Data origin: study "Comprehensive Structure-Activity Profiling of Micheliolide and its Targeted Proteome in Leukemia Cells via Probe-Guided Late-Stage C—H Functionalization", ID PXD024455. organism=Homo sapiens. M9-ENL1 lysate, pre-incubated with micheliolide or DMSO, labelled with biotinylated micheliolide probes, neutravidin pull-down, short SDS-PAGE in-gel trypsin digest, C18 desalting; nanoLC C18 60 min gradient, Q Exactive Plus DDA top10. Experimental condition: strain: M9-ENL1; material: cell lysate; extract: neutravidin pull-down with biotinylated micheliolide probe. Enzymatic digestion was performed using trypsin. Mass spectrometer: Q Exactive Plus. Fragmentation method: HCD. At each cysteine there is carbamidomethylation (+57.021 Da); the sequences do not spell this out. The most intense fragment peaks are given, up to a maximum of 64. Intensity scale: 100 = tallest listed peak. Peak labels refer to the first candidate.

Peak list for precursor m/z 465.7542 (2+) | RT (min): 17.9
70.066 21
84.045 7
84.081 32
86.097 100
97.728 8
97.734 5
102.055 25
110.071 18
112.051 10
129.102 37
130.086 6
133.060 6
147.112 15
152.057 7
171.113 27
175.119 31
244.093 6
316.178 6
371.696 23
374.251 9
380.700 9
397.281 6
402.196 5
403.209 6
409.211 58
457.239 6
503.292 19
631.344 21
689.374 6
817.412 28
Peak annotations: 84.045 = immonium E-H2O, 84.081 = immonium K-NH3, 86.097 = immonium L/I, 102.055 = immonium E, 171.113 = b_2, 175.119 = y_1, 316.178 = y_5++, 371.696 = y_6-H2O++, 374.251 = y_3, 380.700 = y_6++, 409.211 = y_7++, 457.239 = prec-NH3++, 503.292 = y_4, 631.344 = y_5, 817.412 = y_7
Putative IDs:
  LGEQEAKR 99%
Molecular formula: C38H67N13O14; Calculated mass: 929.4930 Da; Precursor error: +0.9 ppm; Share of listed intensity explained: 71%; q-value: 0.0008; From protein: Importin subunit alpha-5 (KPNA1, P52294); Position in protein: 453-460; Taxon: Homo sapiens; Observed mass: 929.494 Da